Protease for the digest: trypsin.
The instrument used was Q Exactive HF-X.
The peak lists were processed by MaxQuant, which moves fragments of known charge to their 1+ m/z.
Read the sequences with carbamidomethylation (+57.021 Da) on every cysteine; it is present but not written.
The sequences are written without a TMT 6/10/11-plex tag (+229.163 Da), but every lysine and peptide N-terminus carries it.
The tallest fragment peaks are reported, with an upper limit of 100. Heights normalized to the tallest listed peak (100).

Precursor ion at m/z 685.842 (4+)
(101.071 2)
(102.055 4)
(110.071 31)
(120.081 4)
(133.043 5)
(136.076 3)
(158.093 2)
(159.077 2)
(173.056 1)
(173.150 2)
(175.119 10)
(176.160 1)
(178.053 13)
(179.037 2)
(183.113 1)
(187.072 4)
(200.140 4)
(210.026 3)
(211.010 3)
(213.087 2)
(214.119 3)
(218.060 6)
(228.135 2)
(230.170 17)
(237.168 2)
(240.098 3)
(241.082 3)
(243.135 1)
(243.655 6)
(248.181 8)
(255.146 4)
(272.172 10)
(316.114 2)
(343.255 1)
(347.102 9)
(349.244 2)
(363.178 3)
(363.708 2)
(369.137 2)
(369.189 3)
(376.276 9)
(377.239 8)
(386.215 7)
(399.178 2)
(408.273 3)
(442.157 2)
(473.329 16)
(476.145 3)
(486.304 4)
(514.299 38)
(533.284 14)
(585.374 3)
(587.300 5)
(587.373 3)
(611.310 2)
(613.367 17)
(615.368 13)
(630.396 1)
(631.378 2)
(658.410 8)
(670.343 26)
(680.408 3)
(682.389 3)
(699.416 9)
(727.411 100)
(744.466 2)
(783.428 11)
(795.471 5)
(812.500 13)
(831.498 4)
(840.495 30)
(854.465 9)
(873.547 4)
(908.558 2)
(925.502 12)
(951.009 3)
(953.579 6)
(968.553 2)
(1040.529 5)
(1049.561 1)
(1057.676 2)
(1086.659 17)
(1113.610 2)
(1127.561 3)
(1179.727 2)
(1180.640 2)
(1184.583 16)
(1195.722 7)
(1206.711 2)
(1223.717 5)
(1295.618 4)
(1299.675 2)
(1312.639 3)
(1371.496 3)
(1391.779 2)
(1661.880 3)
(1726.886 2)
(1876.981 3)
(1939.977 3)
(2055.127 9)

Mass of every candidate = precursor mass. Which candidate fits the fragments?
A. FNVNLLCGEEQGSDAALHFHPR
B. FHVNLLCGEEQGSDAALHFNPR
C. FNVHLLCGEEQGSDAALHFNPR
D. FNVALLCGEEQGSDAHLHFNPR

Pick B, FHVNLLCGEEQGSDAALHFNPR. Match counts for b and y ions: 3 for A, 20 for B, 18 for C and 7 for D.

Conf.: firm
Fragment matches: Q immonium at 101.071; E immonium at 102.055; H immonium at 110.071; F immonium at 120.081; C(cam) immonium at 133.043; y1-17 at 158.093; int GE-28 at 159.077; y1 at 175.119; int GE at 187.072; int NL-28 at 200.140; int VN at 214.119; int CG at 218.060; int NL at 228.135; cleaved tag at 230.170; y2-17 at 255.146; y2 at 272.172; int GEE at 316.114; int CGE at 347.102; a1 at 349.244; y3-17 at 369.189; b1 at 377.239; y3 at 386.215; int HFN at 399.178; int CGEE at 476.145; a2 at 486.304; b2 at 514.299; y4 at 533.284; a3 at 585.374; b3 at 613.367; y5 at 670.343; a4 at 699.416; b4 at 727.411; y6 at 783.428; a5 at 812.500; b5 at 840.495; y7 at 854.465; y8 at 925.502; b6 at 953.579; y9 at 1040.529; b7 at 1113.610; y10 at 1127.561; y11 at 1184.583; y12-17 at 1295.618; b9 at 1299.675; y12 at 1312.639